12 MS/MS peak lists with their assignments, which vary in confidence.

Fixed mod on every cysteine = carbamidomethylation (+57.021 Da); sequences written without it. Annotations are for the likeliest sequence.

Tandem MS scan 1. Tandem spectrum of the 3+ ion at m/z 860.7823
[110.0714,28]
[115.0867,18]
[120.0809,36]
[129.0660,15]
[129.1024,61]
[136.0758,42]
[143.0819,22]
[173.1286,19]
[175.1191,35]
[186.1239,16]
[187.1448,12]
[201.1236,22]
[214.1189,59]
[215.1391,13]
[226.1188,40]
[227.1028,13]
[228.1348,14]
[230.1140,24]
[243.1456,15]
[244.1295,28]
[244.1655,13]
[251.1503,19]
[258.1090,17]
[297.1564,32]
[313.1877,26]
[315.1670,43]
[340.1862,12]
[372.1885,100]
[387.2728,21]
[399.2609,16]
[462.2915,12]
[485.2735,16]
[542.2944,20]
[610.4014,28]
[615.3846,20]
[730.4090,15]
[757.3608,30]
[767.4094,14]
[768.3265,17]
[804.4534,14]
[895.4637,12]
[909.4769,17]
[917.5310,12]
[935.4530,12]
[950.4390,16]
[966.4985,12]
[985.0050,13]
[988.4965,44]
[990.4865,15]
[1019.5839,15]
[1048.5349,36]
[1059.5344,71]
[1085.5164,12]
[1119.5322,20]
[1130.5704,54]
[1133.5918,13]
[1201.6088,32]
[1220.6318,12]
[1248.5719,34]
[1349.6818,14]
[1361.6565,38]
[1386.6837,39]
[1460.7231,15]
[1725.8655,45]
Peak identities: no assignments
Peptide: none found

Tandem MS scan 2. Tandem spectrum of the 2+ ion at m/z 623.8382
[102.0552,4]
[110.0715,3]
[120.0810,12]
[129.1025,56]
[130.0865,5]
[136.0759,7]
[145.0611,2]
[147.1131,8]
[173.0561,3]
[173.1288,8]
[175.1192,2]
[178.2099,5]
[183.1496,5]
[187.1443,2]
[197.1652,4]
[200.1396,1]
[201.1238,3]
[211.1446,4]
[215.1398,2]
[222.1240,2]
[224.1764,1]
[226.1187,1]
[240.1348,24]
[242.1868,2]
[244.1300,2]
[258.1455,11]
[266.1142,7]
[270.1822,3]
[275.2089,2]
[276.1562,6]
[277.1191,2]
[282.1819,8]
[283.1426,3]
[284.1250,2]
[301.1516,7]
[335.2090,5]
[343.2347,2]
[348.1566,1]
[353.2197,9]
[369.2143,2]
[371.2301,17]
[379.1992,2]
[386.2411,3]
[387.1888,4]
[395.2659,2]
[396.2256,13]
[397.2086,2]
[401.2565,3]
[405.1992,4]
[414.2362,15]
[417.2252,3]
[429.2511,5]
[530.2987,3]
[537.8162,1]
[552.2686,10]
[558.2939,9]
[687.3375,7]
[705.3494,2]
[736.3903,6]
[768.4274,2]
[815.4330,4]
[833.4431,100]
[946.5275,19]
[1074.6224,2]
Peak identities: 102.0552 immonium E | 120.0810 immonium F | 129.1025 y1-H2O | 130.0865 y1-NH3 | 147.1131 y1 | 183.1496 int. LP-CO | 211.1446 int. LP | 242.1868 int. KL | 258.1455 y2-H2O | 276.1562 y2 | 277.1191 int. FE | 282.1819 int. PLA | 348.1566 int. AFE | 387.1888 y3-H2O | 395.2659 int. LPLA | 405.1992 y3 | 417.2252 y7++ | 429.2511 int. PLAF | 537.8162 y9++ | 552.2686 y4 | 558.2939 int. PLAFE | 687.3375 int. PLAFEE | 736.3903 y6 | 815.4330 y7-H2O | 833.4431 y7 | 946.5275 y8 | 1074.6224 y9
Peptide: (ac)-EKLPLAFEEK picked at isotope +1 (90%)

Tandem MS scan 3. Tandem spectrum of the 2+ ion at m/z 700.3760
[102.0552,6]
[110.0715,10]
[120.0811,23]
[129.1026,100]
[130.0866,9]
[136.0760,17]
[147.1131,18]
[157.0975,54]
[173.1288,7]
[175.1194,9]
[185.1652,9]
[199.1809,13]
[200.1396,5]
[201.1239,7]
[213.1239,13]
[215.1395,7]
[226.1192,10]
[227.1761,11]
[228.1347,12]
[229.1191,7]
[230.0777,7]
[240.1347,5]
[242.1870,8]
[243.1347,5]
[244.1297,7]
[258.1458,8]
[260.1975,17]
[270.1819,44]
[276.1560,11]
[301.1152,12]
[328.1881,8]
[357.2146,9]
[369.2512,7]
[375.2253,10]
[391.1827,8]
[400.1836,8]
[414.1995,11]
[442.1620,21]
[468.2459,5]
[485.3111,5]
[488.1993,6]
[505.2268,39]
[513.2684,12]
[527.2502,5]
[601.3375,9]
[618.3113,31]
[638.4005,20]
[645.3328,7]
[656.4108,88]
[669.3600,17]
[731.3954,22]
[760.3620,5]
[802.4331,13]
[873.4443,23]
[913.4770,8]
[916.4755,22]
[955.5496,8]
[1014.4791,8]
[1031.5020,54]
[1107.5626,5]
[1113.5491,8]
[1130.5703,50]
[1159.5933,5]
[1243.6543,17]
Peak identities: 102.0552 immonium E | 129.1026 y1-H2O | 130.0866 y1-NH3 | 147.1131 y1 | 258.1458 y2-H2O | 276.1560 y2 | 301.1152 int. DNA | 328.1881 int. IVD | 391.1827 y3 | 400.1836 int. VDNA | 414.1995 int. DNAL | 488.1993 y4-NH3 | 505.2268 y4 | 618.3113 y5 | 731.3954 y6 | 802.4331 y7 | 916.4755 y8 | 1014.4791 y9-NH3 | 1031.5020 y9 | 1113.5491 y10-NH3 | 1130.5703 y10 | 1243.6543 y11
Peptide: (ac)-IIVDNALINDEK picked at isotope +1 (99%)

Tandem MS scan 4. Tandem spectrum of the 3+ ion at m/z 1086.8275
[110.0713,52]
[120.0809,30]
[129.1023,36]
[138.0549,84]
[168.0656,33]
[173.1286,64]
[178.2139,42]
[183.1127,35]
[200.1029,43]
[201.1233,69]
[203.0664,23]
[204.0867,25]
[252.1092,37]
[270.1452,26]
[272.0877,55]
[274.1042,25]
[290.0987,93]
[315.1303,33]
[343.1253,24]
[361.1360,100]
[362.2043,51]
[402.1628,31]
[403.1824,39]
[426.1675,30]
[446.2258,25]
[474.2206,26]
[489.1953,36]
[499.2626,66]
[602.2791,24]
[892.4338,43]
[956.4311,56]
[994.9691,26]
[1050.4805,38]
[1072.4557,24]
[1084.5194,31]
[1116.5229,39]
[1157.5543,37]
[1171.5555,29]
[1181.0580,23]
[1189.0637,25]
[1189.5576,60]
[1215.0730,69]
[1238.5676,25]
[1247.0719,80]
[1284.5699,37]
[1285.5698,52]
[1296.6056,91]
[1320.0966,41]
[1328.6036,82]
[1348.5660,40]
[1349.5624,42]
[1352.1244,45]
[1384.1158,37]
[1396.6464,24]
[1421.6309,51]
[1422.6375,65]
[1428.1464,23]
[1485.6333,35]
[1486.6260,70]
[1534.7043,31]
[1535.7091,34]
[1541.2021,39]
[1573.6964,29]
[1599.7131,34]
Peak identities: 110.0713 immonium H | 120.0809 immonium F | 129.1023 y1-H2O | 173.1286 a2 | 183.1127 b2-H2O | 200.1029 int. AQ | 201.1233 b2 | 203.0664 int. SD | 252.1092 int. HN | 270.1452 b3-H2O | 272.0877 int. SSD-H2O | 274.1042 int. SDA | 290.0987 int. SSD | 315.1303 int. DAQ | 361.1360 int. SSDA | 362.2043 y3 | 402.1628 int. SDAQ | 403.1824 b4 | 426.1675 int. YDF | 446.2258 a5 | 474.2206 b5 | 499.2626 y4 | 602.2791 b6 | 892.4338 y7-CH4SO | 956.4311 y7 | 994.9691 y15++ | 1050.4805 y16-H2O++ | 1157.5543 y18-CH4SO++ | 1181.0580 y18-NH3++ | 1189.5576 y18++ | 1215.0730 y19-CH4SO++ | 1238.5676 y19-NH3++ | 1247.0719 y19++ | 1296.6056 y20-CH4SO++ | 1320.0966 y20-NH3++ | 1328.6036 y20++ | 1349.5624 y10 | 1384.1158 y21-NH3++ | 1428.1464 y22++ | 1485.6333 y23++ | 1486.6260 y11 | 1535.7091 y12-CH4SO | 1599.7131 y12
Peptide: ISSDAQYDFLENFKLHN(deam)YDYFM(ox)HNTK picked at isotope +1 (80%) or ISSDAQYDFLEN(deam)FKLHNYDYFM(ox)HNTK picked at isotope +1 (20%)
The peaks do not settle the modification site.

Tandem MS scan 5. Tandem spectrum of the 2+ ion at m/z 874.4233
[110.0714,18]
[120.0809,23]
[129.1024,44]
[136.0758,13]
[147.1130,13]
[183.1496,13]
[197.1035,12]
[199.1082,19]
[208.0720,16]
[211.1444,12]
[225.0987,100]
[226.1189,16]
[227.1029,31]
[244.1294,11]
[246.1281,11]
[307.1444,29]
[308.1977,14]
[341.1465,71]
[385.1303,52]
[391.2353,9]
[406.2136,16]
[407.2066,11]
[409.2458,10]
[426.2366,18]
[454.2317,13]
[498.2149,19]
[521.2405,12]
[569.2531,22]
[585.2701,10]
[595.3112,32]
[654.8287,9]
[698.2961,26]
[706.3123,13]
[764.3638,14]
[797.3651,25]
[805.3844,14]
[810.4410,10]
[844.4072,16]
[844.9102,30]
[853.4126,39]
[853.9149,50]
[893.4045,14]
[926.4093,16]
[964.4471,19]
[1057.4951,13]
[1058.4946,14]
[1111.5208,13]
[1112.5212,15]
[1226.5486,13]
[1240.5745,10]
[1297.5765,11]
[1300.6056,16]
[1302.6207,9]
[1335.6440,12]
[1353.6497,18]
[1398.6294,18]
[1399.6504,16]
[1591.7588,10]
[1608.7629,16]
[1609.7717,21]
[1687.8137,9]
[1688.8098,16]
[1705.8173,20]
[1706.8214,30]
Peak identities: 120.0809 immonium F | 129.1024 y1-H2O | 147.1130 y1 | 307.1444 y2 | 406.2136 y3 | 521.2405 y4 | 764.3638 y6 | 893.4045 y7 | 964.4471 y8 | 1111.5208 y9 | 1112.5212 y9 13C | 1226.5486 y10 | 1297.5765 y11 | 1398.6294 y12 | 1399.6504 y12 13C | 1608.7629 y14 | 1609.7717 y14 13C
Peptide: (ac)-PPLTADFAEDKDVCK (90%)
Error: +10.6 ppm

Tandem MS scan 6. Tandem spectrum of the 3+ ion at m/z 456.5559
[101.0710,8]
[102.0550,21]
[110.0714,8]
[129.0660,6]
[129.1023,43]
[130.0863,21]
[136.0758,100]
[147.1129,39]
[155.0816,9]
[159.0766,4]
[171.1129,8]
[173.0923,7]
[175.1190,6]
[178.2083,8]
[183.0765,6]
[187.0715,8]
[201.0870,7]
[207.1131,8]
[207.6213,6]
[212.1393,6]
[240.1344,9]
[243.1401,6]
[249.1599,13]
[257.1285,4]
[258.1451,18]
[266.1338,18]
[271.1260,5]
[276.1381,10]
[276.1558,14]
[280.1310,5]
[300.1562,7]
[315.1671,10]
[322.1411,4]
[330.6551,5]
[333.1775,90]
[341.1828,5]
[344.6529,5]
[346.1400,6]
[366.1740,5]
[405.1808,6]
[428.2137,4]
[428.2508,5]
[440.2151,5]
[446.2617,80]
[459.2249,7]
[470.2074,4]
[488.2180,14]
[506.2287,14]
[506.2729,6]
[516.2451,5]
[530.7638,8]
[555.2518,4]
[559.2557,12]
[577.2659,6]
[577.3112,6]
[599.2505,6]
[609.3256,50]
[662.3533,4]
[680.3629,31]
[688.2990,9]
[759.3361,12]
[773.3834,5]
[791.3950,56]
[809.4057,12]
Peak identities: no assignments
Peptide: none found

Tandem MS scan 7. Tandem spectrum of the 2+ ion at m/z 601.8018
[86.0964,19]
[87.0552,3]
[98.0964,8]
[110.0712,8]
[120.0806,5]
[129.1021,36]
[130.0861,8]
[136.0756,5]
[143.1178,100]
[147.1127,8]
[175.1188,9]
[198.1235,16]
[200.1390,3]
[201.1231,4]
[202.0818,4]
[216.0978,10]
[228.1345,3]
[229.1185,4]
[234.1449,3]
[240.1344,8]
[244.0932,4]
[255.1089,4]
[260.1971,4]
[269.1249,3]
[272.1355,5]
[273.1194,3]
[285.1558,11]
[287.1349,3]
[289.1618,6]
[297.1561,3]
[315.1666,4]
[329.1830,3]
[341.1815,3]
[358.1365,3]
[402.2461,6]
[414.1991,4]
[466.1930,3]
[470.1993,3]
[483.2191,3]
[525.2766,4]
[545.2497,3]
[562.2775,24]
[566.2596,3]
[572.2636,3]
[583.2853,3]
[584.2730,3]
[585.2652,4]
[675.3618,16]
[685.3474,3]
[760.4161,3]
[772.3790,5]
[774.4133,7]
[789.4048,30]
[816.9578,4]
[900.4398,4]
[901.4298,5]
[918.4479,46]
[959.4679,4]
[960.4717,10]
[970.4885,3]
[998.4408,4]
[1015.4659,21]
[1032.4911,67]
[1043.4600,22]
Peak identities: 86.0964 immonium L/I | 87.0552 immonium N | 129.1021 y1-H2O | 130.0861 y1-NH3 | 143.1178 a1 | 147.1127 y1 | 200.1390 int. NI-CO | 201.1231 int. IN(deam)-CO | 216.0978 int. NE-CO | 228.1345 int. NI | 229.1185 int. IN(deam) | 244.0932 int. NE | 285.1558 b2 | 329.1830 y6-H2O++ | 358.1365 int. NEN | 414.1991 b3 | 545.2497 y5-NH3 | 562.2775 y5 | 675.3618 y6 | 772.3790 y7-NH3 | 789.4048 y7 | 900.4398 y8-H2O | 901.4298 y8-NH3 | 918.4479 y8 | 1015.4659 y9-NH3 | 1032.4911 y9
Peptide: (ac)-KNENIN(deam)KDGK (98%)
Error: -4.0 ppm

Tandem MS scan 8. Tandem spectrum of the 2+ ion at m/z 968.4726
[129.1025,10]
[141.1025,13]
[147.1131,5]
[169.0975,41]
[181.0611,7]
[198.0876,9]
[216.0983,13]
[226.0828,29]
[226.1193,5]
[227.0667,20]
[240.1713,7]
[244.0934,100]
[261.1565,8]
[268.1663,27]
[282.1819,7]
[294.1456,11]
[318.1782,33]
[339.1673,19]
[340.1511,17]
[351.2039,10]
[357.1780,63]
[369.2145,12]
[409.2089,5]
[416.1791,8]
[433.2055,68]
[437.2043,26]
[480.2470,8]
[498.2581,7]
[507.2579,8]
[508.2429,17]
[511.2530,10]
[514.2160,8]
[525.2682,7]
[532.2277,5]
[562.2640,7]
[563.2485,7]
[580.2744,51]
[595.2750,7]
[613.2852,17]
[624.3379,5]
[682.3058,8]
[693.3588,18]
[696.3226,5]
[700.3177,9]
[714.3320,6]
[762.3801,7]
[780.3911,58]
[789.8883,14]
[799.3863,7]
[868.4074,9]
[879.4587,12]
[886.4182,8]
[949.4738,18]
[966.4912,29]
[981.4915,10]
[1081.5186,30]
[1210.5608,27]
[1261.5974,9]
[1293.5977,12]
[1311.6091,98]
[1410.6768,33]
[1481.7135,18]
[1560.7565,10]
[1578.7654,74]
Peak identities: 129.1025 y1-H2O | 141.1025 int. PA-CO | 147.1131 y1 | 169.0975 int. PA | 216.0983 a2 | 226.0828 b2-H2O | 227.0667 b2-NH3 | 244.0934 b2 | 261.1565 y2 | 268.1663 int. PAV | 282.1819 int. LPA | 318.1782 y3 | 339.1673 b3-H2O | 340.1511 b3-NH3 | 357.1780 b3 | 369.2145 int. PAVT | 416.1791 y4-NH3 | 433.2055 y4 | 437.2043 b4-NH3 | 498.2581 int. PAVTE | 507.2579 b5-H2O | 508.2429 b5-NH3 | 525.2682 b5 | 563.2485 y5-NH3 | 580.2744 y5 | 613.2852 int. PAVTED | 624.3379 b6 | 693.3588 y6 | 762.3801 y7-H2O | 780.3911 y7 | 789.8883 y15++ | 879.4587 y8 | 949.4738 y9-NH3 | 966.4912 y9 | 1081.5186 y10 | 1210.5608 y11 | 1293.5977 y12-H2O | 1311.6091 y12 | 1410.6768 y13 | 1481.7135 y14 | 1560.7565 y15-H2O | 1578.7654 y15
Peptide: QDLPAVTEDSVSLFN(deam)GNK picked at isotope +1 (98%)

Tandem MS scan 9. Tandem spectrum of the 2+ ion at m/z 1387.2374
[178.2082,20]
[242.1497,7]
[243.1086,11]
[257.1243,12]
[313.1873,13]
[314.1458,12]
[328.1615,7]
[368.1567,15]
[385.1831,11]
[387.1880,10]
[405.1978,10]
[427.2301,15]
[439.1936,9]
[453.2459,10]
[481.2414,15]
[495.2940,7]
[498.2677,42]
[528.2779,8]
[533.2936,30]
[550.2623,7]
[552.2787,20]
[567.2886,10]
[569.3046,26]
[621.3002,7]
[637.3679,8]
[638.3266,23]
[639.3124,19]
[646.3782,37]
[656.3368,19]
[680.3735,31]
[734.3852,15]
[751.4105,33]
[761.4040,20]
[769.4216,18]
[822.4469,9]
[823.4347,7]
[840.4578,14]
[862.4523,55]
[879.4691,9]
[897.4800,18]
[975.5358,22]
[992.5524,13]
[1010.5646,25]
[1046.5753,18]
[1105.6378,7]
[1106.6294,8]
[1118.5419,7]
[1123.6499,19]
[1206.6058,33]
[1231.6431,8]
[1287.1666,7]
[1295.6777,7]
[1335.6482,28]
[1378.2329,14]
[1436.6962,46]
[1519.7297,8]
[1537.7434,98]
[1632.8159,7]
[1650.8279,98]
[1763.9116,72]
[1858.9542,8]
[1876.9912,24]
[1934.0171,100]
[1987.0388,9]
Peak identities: 242.1497 int. LQ | 243.1086 int. QN | 257.1243 int. NAA | 313.1873 b3 | 314.1458 int. QNA | 385.1831 int. QNAA | 387.1880 y3-H2O | 405.1978 y3 | 427.2301 b4 | 481.2414 b5-NH3 | 498.2677 b5 | 533.2936 y4 | 552.2787 b6-NH3 | 569.3046 b6 | 638.3266 b7-H2O | 639.3124 b7-NH3 | 646.3782 y5 | 656.3368 b7 | 751.4105 b8-H2O | 761.4040 y6 | 769.4216 b8 | 822.4469 b9-H2O | 823.4347 b9-NH3 | 840.4578 b9 | 862.4523 y7 | 879.4691 b10-H2O | 897.4800 b10 | 975.5358 y8 | 992.5524 b11-H2O | 1010.5646 b11 | 1046.5753 y9 | 1105.6378 b12-H2O | 1106.6294 b12-NH3 | 1123.6499 b12 | 1206.6058 y10 | 1335.6482 y11 | 1378.2329 prec-H2O++ | 1436.6962 y12 | 1519.7297 y13-H2O | 1537.7434 y13 | 1632.8159 y14-H2O | 1650.8279 y14 | 1763.9116 y15 | 1876.9912 y16 | 1934.0171 y17 | 1987.0388 y18-H2O
Peptide: ALQNAASIAGLLLTTECAITDIKEEK (99%)
Error: +0.8 ppm

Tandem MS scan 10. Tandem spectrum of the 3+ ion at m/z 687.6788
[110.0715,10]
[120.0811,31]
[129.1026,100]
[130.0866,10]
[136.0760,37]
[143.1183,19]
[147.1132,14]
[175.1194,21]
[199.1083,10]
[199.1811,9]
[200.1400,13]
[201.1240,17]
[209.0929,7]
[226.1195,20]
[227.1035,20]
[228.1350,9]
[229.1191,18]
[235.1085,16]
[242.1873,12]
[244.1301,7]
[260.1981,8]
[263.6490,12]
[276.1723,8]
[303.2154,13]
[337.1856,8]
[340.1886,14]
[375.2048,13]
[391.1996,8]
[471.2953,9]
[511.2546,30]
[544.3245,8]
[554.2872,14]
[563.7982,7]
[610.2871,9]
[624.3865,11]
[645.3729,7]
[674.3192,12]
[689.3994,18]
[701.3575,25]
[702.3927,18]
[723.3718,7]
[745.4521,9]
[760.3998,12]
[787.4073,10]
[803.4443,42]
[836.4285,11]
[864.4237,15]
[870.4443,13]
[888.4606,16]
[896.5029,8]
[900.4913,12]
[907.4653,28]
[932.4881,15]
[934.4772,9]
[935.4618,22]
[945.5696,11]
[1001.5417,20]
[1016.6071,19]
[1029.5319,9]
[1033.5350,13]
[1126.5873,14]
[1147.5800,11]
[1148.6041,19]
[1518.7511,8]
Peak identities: 175.1194 y1 | 263.6490 b5-NH3++ | 303.2154 y2 | 645.3729 y5 | 702.3927 y6 | 803.4443 y7 | 932.4881 y8 | 935.4618 b17-NH3++ | 1033.5350 y9 | 1147.5800 y10 | 1518.7511 y13
Peptide: (ac)-GTTLKEEINTETGNVEKR (90%)
Error: -11.6 ppm

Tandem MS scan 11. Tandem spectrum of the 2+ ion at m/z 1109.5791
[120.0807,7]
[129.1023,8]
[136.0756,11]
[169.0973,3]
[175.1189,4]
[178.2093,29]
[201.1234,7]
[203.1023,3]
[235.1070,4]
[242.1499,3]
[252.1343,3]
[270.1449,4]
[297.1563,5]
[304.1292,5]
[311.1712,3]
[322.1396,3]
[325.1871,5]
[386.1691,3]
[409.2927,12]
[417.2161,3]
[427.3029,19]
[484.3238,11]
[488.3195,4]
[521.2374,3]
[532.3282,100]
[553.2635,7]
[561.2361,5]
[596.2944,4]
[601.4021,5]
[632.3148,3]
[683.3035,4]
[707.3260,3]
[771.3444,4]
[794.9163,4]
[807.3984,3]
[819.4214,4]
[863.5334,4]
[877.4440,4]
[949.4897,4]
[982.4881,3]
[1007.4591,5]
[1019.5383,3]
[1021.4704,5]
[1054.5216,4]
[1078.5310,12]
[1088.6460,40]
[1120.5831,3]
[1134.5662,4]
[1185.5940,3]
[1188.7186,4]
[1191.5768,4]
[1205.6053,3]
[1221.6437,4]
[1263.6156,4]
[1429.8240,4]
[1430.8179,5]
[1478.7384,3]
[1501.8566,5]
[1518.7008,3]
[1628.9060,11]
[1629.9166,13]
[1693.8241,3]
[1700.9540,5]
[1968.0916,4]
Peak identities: 136.0756 immonium Y | 175.1189 y1 | 325.1871 int. QVP | 386.1691 int. AQAN(deam) | 488.3195 y4 | 601.4021 y5 | 771.3444 b8-NH3 | 863.5334 y7 | 1088.6460 y9 | 1430.8179 y12 | 1501.8566 y13 | 1518.7008 b14 | 1629.9166 y14 | 1700.9540 y15
Peptide: AMAMIAQAN(deam)QVPQYVLSLLR (80%) or AMAMIAQANQ(deam)VPQYVLSLLR (10%)
The peaks do not settle the modification site.

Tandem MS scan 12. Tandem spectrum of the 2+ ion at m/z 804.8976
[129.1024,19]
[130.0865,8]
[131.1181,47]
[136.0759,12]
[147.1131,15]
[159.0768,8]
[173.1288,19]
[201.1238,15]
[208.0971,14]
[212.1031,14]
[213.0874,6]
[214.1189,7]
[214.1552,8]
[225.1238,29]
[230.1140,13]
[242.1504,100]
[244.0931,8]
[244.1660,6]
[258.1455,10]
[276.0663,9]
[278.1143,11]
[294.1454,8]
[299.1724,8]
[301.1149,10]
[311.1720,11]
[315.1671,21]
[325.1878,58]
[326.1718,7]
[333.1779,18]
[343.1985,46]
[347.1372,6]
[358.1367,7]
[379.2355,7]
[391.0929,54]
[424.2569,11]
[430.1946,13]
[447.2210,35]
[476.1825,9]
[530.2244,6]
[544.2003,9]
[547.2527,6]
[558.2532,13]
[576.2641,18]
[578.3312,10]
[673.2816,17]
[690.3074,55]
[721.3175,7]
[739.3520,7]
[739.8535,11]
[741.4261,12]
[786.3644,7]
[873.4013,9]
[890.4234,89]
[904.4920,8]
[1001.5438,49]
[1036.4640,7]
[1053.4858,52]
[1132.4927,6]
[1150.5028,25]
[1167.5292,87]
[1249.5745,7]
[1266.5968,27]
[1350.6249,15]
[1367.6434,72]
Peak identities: no assignments
Peptide: unidentified

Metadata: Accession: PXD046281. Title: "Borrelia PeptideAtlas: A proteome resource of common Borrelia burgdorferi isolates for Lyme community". Sample: Borreliella burgdorferi. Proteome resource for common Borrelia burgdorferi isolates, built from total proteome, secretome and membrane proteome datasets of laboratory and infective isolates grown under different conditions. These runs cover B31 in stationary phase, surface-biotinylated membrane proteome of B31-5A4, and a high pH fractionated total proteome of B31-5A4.